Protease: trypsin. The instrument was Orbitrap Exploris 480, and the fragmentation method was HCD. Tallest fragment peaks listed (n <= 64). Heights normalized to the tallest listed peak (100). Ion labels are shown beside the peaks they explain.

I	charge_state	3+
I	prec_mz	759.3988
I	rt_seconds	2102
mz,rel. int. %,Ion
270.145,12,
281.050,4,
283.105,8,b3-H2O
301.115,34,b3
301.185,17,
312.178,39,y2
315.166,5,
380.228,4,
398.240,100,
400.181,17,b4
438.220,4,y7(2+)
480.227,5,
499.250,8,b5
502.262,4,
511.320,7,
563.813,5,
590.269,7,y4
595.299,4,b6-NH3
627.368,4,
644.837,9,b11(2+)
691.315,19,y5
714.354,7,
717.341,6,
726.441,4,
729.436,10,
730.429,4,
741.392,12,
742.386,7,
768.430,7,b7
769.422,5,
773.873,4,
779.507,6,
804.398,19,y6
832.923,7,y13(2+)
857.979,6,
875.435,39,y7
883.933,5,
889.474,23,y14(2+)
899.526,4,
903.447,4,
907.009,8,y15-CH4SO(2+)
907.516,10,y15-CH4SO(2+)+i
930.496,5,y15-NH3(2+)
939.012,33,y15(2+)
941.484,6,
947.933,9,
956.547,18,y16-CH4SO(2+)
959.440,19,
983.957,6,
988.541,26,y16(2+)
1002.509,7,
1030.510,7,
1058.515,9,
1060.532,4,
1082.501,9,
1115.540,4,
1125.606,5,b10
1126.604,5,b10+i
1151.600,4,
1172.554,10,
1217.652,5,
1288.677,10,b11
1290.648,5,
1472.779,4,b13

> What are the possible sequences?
{"DGQVVIRPIM[Oxidation]YIALTYDHR": "99%"}

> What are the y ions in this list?
y2, y4, y5, y6, y7, y13, y14, y15 and y16.

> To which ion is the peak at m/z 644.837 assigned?
The annotation at m/z 644.837 is b11(2+), which stands for the first 11 residues (DGQVVIRPIMY), charge 2+.

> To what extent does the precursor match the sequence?
Calculated m/z: 759.4001; error: -1.6 ppm.